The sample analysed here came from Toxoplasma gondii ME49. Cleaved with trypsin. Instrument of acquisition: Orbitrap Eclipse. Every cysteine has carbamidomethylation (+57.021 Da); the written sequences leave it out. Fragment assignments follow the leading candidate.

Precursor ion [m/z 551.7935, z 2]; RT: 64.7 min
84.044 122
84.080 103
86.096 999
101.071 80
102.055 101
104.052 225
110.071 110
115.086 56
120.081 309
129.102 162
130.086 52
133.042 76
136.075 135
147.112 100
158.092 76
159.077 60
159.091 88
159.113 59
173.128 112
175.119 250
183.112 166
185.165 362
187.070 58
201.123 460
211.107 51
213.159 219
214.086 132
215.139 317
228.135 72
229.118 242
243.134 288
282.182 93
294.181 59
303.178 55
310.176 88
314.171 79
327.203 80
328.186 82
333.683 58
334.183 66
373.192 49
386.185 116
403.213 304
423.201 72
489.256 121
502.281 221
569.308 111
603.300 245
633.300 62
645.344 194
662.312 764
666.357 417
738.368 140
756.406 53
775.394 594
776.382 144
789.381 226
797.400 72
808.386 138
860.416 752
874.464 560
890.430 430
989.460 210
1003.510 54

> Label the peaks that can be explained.
175.119 is y1 +R | 403.213 is y3 +PM | 502.281 is y4 +V | 662.312 is y5 +C | 775.394 is y6 +L | 874.464 is y7 +V | 229.118 is b2 +EV | 328.186 is b3 +V | 158.092 is y1-NH3 | 386.185 is y3-NH3 | 243.134 is y4-NH3++ | 211.107 is b2-H2O | 310.176 is b3-H2O | 102.055 is a1 | 201.123 is a2 | 373.192 is internal VLC | 84.044 is immonium E-H2O | 86.096 is immonium L/I | 104.052 is immonium M | 133.042 is immonium C(cam)

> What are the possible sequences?
- EVVLCVPMR: 0.99
Probable second peptide in the scan: VLNMGQVWR, 2+, precursor 551.80. Ions: 213.159 is b2 | 327.203 is b3 | 645.344 is y5 | 776.382 is y6 | 890.430 is y7 | 1003.510 is y8